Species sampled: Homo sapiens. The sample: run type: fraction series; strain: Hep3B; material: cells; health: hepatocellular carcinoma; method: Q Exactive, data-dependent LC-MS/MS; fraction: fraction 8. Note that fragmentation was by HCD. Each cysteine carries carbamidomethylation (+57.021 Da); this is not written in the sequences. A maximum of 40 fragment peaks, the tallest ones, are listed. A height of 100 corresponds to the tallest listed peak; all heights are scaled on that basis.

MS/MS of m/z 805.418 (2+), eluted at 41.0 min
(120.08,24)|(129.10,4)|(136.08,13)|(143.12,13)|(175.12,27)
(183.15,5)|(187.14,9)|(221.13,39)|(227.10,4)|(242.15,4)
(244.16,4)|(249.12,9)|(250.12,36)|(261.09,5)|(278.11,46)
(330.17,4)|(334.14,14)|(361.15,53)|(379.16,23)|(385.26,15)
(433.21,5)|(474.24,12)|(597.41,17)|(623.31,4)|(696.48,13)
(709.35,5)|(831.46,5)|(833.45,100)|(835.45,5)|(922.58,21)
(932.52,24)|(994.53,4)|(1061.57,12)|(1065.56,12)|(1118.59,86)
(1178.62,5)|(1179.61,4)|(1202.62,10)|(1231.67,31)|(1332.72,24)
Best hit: NYTIGEVPISFVDR
Posterior probability: 0.99
Intensity explained: 69%; Bonds covered: 8 of 13; Protein's organism: Homo sapiens; Precursor neutral mass: 1608.821 Da; Stretches of unproven order: N1-Y2, P8-I9, S10-D13
Peak annotations: 120.08 -> F immonium, 136.08 -> Y immonium, 175.12 -> y1, 250.12 -> a2, 261.09 -> b2-NH3, 278.11 -> b2, 361.15 -> b3-H2O, 379.16 -> b3, 474.24 -> b4-H2O, 623.31 -> y5, 833.45 -> y7, 932.52 -> y8, 1061.57 -> y9, 1118.59 -> y10, 1231.67 -> y11, 1332.72 -> y12
Further peaks fit a co-eluting peptide: ADFVLAANSYDLAIK (2+, m/z 805.92): 334.14 -> b3, 433.21 -> b4, 994.53 -> y9, 1065.56 -> y10